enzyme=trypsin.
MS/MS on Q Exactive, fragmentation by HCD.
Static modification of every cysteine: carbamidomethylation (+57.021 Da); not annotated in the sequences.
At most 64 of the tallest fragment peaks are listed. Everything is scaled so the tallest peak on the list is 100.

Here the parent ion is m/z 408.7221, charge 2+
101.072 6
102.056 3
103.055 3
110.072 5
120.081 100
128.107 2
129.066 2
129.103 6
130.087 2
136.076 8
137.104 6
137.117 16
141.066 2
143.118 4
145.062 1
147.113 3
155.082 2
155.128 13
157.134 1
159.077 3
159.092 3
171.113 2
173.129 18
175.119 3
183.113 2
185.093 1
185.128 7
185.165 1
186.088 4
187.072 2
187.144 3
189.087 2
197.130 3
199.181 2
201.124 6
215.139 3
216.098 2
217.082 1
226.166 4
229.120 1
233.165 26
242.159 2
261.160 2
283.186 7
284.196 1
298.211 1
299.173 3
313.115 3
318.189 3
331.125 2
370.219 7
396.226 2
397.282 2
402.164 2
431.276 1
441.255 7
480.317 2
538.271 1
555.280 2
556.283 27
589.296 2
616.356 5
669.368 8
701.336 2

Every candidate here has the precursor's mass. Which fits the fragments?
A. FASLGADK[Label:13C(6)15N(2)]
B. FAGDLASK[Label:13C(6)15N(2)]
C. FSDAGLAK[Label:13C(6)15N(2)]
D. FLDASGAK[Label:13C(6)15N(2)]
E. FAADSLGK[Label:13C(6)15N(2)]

Pick D, FLDASGAK[Label:13C(6)15N(2)]. Matched b and y ions stand at 2 for A, 3 for B, 3 for C, 8 for D and 2 for E.

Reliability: 99%
Marked peaks:
GA-CO internal	101.072
immonium F	120.081
GA internal	129.066
y1-H2O	137.117
AS-H2O internal	141.066
SG internal	145.062
y1	155.128
AS internal	159.077
DA internal	187.072
LD-CO internal	201.124
ASG internal	216.098
y2	226.166
LD internal	229.120
a2	233.165
b2	261.160
y3	283.186
DASG internal	331.125
y4	370.219
y5	441.255
y6-H2O	538.271
y6	556.283
y7	669.368